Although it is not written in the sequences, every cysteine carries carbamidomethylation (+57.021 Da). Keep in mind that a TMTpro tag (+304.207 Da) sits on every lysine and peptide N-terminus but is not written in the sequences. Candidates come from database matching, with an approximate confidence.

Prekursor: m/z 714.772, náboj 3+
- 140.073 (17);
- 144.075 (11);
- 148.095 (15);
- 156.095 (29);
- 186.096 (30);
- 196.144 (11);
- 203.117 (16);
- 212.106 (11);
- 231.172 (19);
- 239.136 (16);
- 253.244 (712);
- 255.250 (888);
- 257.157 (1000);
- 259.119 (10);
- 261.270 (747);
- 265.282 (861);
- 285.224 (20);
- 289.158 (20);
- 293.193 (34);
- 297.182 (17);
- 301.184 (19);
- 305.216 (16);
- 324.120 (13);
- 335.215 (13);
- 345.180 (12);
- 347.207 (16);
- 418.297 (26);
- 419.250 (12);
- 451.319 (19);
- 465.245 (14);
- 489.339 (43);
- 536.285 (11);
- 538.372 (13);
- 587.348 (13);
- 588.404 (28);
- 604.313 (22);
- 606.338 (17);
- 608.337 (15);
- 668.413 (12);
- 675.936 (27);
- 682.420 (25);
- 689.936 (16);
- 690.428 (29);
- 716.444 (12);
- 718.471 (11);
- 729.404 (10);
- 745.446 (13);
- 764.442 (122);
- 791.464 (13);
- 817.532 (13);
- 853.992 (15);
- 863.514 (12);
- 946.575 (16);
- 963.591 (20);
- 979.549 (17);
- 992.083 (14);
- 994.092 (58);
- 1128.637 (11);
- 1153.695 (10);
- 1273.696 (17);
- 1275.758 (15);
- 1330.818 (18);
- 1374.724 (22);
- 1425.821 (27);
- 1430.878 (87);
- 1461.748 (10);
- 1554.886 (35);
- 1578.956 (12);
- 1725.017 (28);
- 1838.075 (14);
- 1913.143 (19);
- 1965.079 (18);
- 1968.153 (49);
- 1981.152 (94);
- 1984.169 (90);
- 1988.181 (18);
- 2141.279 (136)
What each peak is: y1 +K (451.319), y4 +PES (764.442), y8 (1554.886), y10 +AV (1725.017), b1 +I (418.297), b2 +A (489.339), b3 +V (588.404), b7(2+) (689.936), y10-H2O(2+) (853.992), whole tag (305.216)
Proposed sequence: IAVQTEKPESK
Certainty: very likely, 90%
Explained intensity: 6% | Bonds covered: 5 of 10

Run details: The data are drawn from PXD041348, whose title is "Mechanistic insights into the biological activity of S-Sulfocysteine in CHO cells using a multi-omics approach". The sample comes from Cricetulus griseus. The sample: run type: fraction series; strain: CHO-K1 GS; material: cells; extract: tryptic peptides, high pH reversed-phase fraction; fraction: fraction 3. The enzyme used for digestion was trypsin. The peptides were measured on timsTOF Pro.